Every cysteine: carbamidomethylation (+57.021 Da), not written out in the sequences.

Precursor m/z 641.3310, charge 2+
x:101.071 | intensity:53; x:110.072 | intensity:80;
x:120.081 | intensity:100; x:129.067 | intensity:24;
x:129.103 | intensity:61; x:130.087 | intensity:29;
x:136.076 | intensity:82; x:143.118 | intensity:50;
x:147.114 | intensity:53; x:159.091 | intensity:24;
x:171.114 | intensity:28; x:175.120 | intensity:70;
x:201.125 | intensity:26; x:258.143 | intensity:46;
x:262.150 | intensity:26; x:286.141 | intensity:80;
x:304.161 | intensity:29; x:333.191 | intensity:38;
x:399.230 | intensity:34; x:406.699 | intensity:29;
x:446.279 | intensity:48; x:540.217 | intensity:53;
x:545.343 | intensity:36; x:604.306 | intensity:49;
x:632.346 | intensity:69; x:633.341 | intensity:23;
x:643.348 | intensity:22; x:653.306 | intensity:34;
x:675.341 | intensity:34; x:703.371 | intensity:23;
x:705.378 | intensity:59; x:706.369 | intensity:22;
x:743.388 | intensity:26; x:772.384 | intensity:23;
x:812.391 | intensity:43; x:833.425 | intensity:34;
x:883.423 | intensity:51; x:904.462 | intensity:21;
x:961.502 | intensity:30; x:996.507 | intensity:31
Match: (+27.99)-TGVLAHLEEER
Probability correct: 80%
Assignments:
mz,ion
175.120,y1 +R
304.161,y2 +E
675.341,y5 +LEE
812.391,y6 +H
406.699,y6++
883.423,y7 +A
996.507,y8 +L
286.141,b3 +(+27.99)-TGV
399.230,b4 +L
258.143,a3
110.072,immonium H

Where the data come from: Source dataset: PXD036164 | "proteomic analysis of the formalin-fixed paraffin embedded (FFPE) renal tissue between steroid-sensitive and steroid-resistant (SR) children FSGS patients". Sampled organism(s): Homo sapiens. The sample: material: kidney biopsy, formalin-fixed paraffin-embedded; clinical group: focal segmental glomerulosclerosis (children). Proteins were digested with trypsin. Which instrument and fragmentation? Q Exactive HF and HCD.